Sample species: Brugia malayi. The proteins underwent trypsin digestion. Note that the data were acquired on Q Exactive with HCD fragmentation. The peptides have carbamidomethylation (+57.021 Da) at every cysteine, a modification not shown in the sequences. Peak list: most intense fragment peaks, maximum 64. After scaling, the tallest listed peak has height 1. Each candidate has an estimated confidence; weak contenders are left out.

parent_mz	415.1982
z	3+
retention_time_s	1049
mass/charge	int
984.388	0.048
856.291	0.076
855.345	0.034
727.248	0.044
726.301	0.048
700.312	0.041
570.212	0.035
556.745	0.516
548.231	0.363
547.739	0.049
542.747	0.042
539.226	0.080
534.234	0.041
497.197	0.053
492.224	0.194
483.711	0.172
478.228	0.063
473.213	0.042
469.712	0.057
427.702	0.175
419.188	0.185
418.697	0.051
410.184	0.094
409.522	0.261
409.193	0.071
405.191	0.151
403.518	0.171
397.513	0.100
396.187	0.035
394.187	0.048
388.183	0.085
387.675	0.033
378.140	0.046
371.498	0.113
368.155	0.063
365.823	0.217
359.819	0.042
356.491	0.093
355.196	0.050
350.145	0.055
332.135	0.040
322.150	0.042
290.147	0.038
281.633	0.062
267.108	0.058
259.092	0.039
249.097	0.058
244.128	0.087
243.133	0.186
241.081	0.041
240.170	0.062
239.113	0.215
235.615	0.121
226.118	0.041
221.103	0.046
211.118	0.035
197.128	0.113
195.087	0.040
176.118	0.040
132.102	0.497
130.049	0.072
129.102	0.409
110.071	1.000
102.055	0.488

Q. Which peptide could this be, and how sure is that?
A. KKDDETHEEL
Confidence in the match: 0.99

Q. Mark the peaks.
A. immonium E 102.055 | immonium H 110.071 | b2²⁺ 129.102 | y1 132.102 | int TH-CO 211.118 | int TH-H2O 221.103 | b4-NH3²⁺ 235.615 | int TH 239.113 | b2-NH3 240.170 | int EE-H2O 241.081 | y2-H2O 243.133 | b4²⁺ 244.128 | int HE-H2O 249.097 | int EE 259.092 | int HE 267.108 | int ETH-H2O 350.145 | b3-NH3 355.196 | int ETH 368.155 | precursor-H2O³⁺ 409.193 | precursor-NH3³⁺ 409.522 | b7-H2O²⁺ 418.697 | b7-NH3²⁺ 419.188 | b7²⁺ 427.702 | b8-NH3²⁺ 483.711 | b8²⁺ 492.224 | int ETHE 497.197 | b9-H2O²⁺ 547.739 | b9-NH3²⁺ 548.231 | b9²⁺ 556.745 | b6-NH3 700.312

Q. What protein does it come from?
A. Calreticulin (bma-crt-1, A0A0J9XSV8), residues 412 to 421 (other genes whose proteins hold it: 1).

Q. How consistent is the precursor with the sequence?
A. Theory gives m/z 415.1982; the error is then 0.0 ppm.

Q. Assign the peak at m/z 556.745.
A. The annotation at m/z 556.745 is b9²⁺, which stands for the first 9 residues (KKDDETHEE), charge 2+.

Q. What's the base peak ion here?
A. m/z 110.071 corresponds to immonium H, i.e. the immonium ion of histidine.